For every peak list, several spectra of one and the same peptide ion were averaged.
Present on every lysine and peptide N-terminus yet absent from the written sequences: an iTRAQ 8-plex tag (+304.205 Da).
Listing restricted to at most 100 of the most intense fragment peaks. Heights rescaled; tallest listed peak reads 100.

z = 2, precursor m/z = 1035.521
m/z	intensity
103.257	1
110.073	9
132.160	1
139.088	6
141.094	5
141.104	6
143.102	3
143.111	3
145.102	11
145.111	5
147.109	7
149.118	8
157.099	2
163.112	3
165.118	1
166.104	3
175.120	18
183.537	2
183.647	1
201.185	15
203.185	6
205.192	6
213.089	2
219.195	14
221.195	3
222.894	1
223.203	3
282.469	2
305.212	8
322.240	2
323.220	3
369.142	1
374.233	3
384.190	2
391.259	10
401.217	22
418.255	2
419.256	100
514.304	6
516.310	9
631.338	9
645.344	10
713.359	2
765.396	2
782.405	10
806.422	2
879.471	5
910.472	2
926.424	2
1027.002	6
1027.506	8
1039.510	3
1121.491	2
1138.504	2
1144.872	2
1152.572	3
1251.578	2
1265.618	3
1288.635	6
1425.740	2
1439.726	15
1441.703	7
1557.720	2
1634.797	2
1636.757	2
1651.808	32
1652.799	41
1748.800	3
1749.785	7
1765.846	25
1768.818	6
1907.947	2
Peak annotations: 110.073 [immonium H], 175.120 [y1], 213.089 [int(PD)], 305.212 [cleaved tag], 384.190 [y3-NH3], 391.259 [a1], 401.217 [y3], 419.256 [b1], 514.304 [y4], 516.310 [b2], 631.338 [b3], 645.344 [y5], 713.359 [b10^2+], 765.396 [y6-NH3], 782.405 [y6], 910.472 [y7], 1027.002 [prec-NH3^2+], 1027.506 [prec-NH3^2+ isotope], 1152.572 [y9], 1288.635 [b9], 1425.740 [b10], 1439.726 [y12], 1634.797 [y14-NH3], 1651.808 [y14], 1652.799 [b12-NH3]
Match: NPDSSLNQQHMLPER 99%
Elemental formula: C79[13C]7H140N27[15N]O29S
Backbone bonds with an ion: 10 of 14
Protein: Uncharacterized protein YhhA (yhhA, P0ADX7)
Residues whose order the peaks leave open: S4-L6, N7-Q8, P13-E14

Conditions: Sampled organism(s): Escherichia coli. Precursors were fragmented using HCD.